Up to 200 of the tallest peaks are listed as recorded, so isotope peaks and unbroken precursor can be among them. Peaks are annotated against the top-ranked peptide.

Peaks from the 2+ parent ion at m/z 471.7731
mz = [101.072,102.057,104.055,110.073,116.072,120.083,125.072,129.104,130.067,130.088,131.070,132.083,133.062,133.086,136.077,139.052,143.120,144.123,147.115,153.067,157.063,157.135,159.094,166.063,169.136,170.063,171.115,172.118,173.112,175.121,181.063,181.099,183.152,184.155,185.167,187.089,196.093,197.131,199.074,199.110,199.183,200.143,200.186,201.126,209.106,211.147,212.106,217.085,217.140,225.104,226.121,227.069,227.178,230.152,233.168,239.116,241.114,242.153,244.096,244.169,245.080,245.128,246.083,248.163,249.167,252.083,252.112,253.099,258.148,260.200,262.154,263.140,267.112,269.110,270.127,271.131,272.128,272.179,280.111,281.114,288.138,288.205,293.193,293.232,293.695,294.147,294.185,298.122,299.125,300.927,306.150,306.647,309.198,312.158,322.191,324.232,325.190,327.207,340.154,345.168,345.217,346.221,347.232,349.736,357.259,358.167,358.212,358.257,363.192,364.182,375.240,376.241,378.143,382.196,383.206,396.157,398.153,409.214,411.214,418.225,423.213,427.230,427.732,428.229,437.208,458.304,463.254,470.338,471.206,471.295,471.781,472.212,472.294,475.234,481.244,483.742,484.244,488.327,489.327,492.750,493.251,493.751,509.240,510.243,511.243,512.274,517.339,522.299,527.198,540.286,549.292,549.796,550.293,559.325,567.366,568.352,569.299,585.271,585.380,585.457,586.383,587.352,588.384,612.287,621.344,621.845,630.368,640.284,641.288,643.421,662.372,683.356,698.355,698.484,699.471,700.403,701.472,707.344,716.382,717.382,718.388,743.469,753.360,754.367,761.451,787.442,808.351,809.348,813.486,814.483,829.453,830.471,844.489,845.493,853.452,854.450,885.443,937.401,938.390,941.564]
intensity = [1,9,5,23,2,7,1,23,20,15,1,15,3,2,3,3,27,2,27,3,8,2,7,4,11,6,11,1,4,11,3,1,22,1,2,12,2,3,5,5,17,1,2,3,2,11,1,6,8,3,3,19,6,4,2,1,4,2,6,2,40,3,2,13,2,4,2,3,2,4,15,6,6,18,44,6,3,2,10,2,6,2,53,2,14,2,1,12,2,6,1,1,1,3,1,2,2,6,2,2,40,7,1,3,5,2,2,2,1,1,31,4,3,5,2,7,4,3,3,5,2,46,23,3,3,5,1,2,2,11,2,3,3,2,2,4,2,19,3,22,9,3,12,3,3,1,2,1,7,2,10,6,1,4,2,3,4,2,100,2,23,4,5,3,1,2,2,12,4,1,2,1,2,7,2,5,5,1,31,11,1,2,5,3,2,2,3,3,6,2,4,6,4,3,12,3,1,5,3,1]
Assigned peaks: 175.121 is y_1 +R; 262.154 is y_2 +S; 375.240 is y_3 +I; 488.327 is y_4 +I; 585.380 is y_5 +P; 293.193 is y_5 2+; 349.736 is y_6 2+ +L; 813.486 is y_7 +D; 245.080 is b_2 +ED; 358.167 is b_3 +L; 245.128 is y_2-NH3; 358.212 is y_3-NH3; 567.366 is y_5-H2O; 568.352 is y_5-NH3; 227.069 is b_2-H2O; 340.154 is b_3-H2O; 437.208 is b_4-H2O; 102.057 is a_1; 217.085 is a_2; 463.254 is parent-NH3 2+; 324.232 is LPI internal; 246.083 is b_2 isotope; 293.695 is y_5 2+ isotope; 376.241 is y_3 isotope; 489.327 is y_4 isotope; 586.383 is y_5 isotope; 814.483 is y_7 isotope
Rank 1: EDLPIISR [0.99]
Mods: none; Monoisotopic mass: 941.5182 Da; Backbone bonds with an ion: 7 of 7; Observed mass: 941.532 Da

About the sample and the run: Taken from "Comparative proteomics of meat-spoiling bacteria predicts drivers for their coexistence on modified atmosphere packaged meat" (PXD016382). Recorded for this sample: material: bacterial cells; medium: meat simulation medium; time: exponential growth phase. For digestion, trypsin was used. Acquisition: HCD on Q Exactive HF-X.